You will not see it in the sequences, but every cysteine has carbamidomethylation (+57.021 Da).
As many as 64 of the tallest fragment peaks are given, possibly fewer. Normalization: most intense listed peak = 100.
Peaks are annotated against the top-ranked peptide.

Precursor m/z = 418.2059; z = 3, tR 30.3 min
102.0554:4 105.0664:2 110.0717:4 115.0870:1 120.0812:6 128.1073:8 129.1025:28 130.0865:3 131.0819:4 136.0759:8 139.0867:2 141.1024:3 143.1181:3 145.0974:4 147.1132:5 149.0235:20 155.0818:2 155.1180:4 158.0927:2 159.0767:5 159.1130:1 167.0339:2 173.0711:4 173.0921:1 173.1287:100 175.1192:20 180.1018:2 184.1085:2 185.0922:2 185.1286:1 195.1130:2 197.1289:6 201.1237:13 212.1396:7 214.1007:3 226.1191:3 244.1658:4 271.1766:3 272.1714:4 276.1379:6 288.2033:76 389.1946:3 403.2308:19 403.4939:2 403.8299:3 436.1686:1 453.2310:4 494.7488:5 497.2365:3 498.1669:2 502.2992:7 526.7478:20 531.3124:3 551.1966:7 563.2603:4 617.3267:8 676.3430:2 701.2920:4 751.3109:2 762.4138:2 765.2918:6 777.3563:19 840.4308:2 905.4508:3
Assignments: {"175.1192": "y1", "288.2033": "y2", "403.2308": "y3", "502.2992": "y4", "617.3267": "y5", "777.3563": "y6", "905.4508": "y7", "453.2310": "y7(2+)", "526.7478": "y8(2+)", "389.1946": "y9(3+)", "201.1237": "b2", "751.3109": "b6", "158.0927": "y1-17", "271.1766": "y2-17", "494.7488": "y8-64(2+)", "173.1287": "a2", "276.1379": "int M(+15.99)K", "436.1686": "int M(+15.99)KC", "551.1966": "int M(+15.99)KCD"}
Peptide: SIM(+15.99)KCDVDIR, probability 99%
Error: +0.6 ppm; Explained intensity: 62%; Residues whose order the peaks leave open: none

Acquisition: The sample analysed here came from Homo sapiens. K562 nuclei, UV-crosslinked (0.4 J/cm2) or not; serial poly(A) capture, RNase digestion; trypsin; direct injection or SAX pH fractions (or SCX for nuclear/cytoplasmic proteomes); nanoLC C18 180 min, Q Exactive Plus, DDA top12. Experimental condition: strain: K562; material: nuclear fraction; extract: total protein; method: nanoLC-MS/MS Q Exactive Plus, data-dependent. Fragmentation type: HCD.